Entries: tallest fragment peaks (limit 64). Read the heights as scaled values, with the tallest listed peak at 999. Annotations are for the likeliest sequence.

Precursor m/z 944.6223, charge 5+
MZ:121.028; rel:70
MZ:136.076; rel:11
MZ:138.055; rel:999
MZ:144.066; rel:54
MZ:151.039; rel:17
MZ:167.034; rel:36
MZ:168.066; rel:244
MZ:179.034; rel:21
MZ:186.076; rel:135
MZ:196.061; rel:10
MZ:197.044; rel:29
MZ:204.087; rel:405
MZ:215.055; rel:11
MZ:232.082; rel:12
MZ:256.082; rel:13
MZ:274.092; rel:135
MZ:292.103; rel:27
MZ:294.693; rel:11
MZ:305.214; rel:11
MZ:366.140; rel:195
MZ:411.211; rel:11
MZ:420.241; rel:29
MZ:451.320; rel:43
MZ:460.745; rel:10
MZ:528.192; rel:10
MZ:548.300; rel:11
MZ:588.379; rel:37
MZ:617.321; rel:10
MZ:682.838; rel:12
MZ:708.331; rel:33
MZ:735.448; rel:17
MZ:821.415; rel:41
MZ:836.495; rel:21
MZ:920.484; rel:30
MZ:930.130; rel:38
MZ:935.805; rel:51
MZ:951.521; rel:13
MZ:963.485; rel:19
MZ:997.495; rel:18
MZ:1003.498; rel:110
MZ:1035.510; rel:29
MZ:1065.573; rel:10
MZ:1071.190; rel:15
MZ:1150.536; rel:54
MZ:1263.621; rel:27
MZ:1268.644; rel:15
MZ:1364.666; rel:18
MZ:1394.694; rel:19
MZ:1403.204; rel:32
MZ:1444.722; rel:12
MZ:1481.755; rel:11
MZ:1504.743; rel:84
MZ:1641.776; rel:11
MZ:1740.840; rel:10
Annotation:
138.06,HexNAc fragment oxonium
204.09,HexNAc oxonium
168.07,HexNAc-2H2O oxonium
366.14,HexHexNAc oxonium
186.08,HexNAc-H2O oxonium
274.09,NeuAc-H2O oxonium
1003.50,Y1+++
1504.74,Y1++
1150.54,b(7)
144.07,HexNAc fragment oxonium
935.81,Y0+++
451.32,y(1)
821.42,b(4)
588.38,y(2)
708.33,b(3)
1403.20,Y0++
920.48,b(5)
1035.51,b(6)
420.24,b(1)
292.10,NeuAc oxonium
1263.62,b(8)
836.50,y(4)
1364.67,b(9)
735.45,y(3)
1071.19,Y2+++
951.52,y(5)
136.08,immonium Y
1641.78,b(11)
548.30,b(2)
305.21,tag ion
294.69,y(2)++
528.19,Hex2HexNAc oxonium
1740.84,b(12)
1065.57,y(6)
Best candidate: [+304.2071]-DQC[+57.0215]IVDDITYNVN[+1913.6770]DTFHK[+304.2071]
ID confidence: 90%
Other contenders: none found
Modified residues: a TMTpro tag on the N-terminus, carbamidomethylation on C3, an N-glycan of composition HexNAc4Hex5NeuAc1 on N13 and a TMTpro tag on K18 | Chemical formula: C183[13C]14H310N32[15N]4O93S | Error: +0.9 ppm | Explained intensity: 88% | Backbone bonds with an ion: 16 of 17 | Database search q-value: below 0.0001 | Protein match: Fibronectin (FN1, P02751) | Location: 516-533 | Protein's organism: Homo sapiens | Neutral mass: 4718.075 Da

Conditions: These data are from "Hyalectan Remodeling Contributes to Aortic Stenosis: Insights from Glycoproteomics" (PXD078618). Species of origin: Homo sapiens. Conditions of this sample: material: aortic valve leaflet; extract: guanidine HCl extract, glycopeptide enriched (HILIC-Z); multiplexed groups: control valve, noncalcified and calcified regions of diseased valve, pooled reference. Protein cleavage by trypsin. Instrument and fragmentation method: Orbitrap Ascend, HCD.